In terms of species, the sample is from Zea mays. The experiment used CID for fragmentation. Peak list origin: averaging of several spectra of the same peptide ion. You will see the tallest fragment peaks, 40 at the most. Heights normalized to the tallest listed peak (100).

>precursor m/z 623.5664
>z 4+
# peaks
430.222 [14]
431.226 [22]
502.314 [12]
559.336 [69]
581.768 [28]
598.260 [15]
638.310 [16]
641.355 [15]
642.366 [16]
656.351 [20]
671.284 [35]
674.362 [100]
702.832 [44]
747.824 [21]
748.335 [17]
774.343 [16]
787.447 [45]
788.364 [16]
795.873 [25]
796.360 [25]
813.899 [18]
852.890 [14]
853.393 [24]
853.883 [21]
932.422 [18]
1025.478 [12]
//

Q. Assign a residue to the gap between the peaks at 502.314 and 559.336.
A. Difference 57.022, in line with glycine (G) (residue mass 57.021).

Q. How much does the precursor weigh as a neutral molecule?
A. 2490.236 Da, i.e. (m/z − 1.00728) × 4.

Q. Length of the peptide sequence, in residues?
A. The peptide is 21 residues long.

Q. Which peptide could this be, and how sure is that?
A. LPHYC(cam)PVSAHLEWNLDGLLEK - 99%

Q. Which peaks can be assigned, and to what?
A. 502.31: y4; 559.34: y5; 674.36: y6; 787.45: y7; 671.28: b5; 1025.48: b9; 581.77: b10^2+; 638.31: b11^2+; 702.83: b12^2+; 795.87: b13^2+; 852.89: b14^2+; 656.35: y6-H2O; 853.39: b14^2+ isotope; 853.88: b14^2+ 2nd isotope

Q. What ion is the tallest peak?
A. That's y6 at m/z 674.362, in other words the last 6 residues (DGLLEK), charge 1+.

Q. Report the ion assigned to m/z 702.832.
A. The peak at m/z 702.832 comes from b12^2+, that is, the first 12 residues (LPHYCPVSAHLE), charge 2+.

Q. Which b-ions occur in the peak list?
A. b5, b9, b10, b11, b12, b13 and b14.

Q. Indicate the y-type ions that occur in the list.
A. y4, y5, y6 and y7.